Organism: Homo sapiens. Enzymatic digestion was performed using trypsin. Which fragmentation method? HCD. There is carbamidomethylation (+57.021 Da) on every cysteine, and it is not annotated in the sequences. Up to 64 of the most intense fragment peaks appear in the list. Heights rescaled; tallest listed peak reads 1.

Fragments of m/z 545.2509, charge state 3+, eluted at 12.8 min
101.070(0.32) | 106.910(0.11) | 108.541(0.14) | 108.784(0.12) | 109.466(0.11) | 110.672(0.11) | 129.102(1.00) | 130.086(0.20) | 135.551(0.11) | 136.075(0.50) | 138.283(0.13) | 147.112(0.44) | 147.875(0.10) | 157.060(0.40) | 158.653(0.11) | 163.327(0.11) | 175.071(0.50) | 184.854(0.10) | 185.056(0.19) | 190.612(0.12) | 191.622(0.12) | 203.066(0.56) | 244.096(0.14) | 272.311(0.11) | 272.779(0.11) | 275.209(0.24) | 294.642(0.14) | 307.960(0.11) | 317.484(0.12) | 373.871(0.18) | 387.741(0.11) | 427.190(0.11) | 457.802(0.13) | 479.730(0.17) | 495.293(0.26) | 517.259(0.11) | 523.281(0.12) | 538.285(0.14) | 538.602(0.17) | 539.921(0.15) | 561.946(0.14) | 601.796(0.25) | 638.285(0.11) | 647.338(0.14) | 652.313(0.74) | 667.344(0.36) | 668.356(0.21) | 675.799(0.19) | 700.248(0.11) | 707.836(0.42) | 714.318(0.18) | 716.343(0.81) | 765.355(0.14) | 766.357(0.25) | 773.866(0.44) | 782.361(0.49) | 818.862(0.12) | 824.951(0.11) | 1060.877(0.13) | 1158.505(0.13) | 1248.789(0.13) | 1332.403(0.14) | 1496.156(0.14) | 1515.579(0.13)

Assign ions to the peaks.
y(1) (147.112), y(2) (275.209), y(4) (495.293), y(6) (667.344), y(7) (782.361), y(10)^2+ (601.796), y(11)^2+ (652.313), y(12)^2+ (716.343), y(13)^2+ (773.866), b(2) (203.066), b(5)^2+ (294.642), y(1)-H2O (129.102), y(1)-NH3 (130.086), y(7)-NH3 (765.355), y(12)-NH3^2+ (707.836), b(2)-H2O (185.056), a(2) (175.071), imm Q (101.070), imm Y (136.075)

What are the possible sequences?
SN[+0.9840]QTRTYDGDGYKK [99%]

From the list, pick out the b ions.
b2 and b5.

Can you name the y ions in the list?
y1, y2, y4, y6, y7, y10, y11, y12 and y13.

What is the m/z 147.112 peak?
m/z 147.112 is assigned as y(1), that is, the last residue (K), charge 1+.

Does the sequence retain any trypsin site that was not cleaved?
Cleavage was missed after R5 and K13, for a total of 2.